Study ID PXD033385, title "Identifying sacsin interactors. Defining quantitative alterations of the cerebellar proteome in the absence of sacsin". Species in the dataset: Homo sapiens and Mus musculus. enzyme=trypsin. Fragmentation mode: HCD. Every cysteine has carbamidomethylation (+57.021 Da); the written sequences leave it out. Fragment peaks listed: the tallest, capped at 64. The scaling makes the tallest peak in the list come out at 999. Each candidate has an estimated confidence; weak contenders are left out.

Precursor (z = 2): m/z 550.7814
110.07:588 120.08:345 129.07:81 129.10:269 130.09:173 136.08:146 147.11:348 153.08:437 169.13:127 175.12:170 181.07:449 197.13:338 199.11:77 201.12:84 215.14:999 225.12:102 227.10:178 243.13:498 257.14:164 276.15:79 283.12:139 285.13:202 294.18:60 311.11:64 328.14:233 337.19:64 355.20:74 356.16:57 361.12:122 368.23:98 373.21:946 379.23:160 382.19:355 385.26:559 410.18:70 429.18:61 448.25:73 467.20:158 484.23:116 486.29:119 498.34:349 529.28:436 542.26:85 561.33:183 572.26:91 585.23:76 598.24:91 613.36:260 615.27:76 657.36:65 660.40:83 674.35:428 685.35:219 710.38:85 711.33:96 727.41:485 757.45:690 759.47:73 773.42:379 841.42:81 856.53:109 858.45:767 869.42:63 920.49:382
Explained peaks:
ion	m/z
y1 +K	147.11
y2 +E	276.15
y3 +P	373.21
y4 +L	486.29
y6 +GM	674.35
y7 +V	773.42
y8 +F	920.49
b1 +[Carbamyl]-H	181.07
b2 +F	328.14
b4 +VG	484.23
b5 +M	615.27
y1-H2O	129.10
y1-NH3	130.09
y3-H2O	355.20
a1	153.08
p-NH3^2	542.26
imm. H	110.07
imm. F	120.08
Plausible peptides:
1) [Carbamyl]-HFVGMLPEK, fairly high
Formula: C50H77N13O13S | Precursor mass error: -0.2 ppm | Share of listed intensity explained: 37% | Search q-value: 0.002 | Observed mass: 1099.548 Da